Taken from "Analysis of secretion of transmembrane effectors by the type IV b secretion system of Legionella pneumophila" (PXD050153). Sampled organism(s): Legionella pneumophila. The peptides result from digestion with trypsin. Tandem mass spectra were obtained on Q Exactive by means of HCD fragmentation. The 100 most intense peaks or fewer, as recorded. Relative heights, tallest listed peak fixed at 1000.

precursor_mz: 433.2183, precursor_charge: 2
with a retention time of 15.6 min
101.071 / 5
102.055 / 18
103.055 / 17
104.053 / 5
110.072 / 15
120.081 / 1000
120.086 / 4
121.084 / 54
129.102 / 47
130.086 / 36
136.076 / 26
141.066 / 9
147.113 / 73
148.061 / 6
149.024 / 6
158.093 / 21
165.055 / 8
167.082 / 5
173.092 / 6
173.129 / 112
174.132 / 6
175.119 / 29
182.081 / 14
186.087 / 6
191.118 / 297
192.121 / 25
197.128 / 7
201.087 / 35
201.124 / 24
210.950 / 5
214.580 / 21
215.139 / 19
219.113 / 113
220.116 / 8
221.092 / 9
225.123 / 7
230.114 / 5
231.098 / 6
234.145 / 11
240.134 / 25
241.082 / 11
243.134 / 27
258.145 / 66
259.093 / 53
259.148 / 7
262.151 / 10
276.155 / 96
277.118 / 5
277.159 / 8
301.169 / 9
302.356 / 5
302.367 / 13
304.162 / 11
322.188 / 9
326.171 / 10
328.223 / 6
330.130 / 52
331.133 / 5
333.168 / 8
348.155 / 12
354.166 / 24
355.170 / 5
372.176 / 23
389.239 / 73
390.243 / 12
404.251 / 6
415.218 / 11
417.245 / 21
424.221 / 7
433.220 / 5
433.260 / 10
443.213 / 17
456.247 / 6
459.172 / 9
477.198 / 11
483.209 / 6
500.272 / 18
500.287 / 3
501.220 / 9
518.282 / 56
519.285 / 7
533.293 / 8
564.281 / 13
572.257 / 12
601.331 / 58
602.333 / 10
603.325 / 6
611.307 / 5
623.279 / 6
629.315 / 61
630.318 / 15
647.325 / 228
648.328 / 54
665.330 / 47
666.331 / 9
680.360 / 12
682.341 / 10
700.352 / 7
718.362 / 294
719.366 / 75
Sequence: FAEEIEK
Posterior probability: 99%
Also possible: none in contention
Molecular formula: C39H60N8O14
Error: -1.0 ppm
Share of listed intensity explained: 80%
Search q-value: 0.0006
Order not shown by the fragments: none
Peak assignments: 102.055 (Imm-E), 120.081 (Imm-F), 121.084 (Imm-F 13C), 129.102 (y1-18), 130.086 (y1-17), 147.113 (y1), 173.092 (internal-AE-28), 191.118 (a2), 192.121 (a2 13C), 201.087 (internal-AE), 215.139 (internal-EI-28), 219.113 (b2), 220.116 (b2 13C), 225.123 (internal-EI-18), 231.098 (internal-EE-28), 241.082 (internal-EE-18), 243.134 (internal-EI), 258.145 (y2-18), 259.093 (internal-EE), 259.148 (y2-18 13C), 276.155 (y2), 277.159 (y2 13C), 330.130 (internal-AEE), 331.133 (internal-AEE 13C), 348.155 (b3), 354.166 (internal-EEI-18), 355.170 (internal-EEI-18 13C), 372.176 (internal-EEI), 389.239 (y3), 390.243 (y3 13C), 433.220 (precursor^2), 443.213 (internal-AEEI), 477.198 (b4), 500.272 (y4-18), 501.220 (internal-EEIE), 518.282 (y4), 519.285 (y4 13C), 629.315 (y5-18), 630.318 (y5-18 13C), 647.325 (y5), 648.328 (y5 13C), 700.352 (y6-18), 718.362 (y6), 719.366 (y6 13C)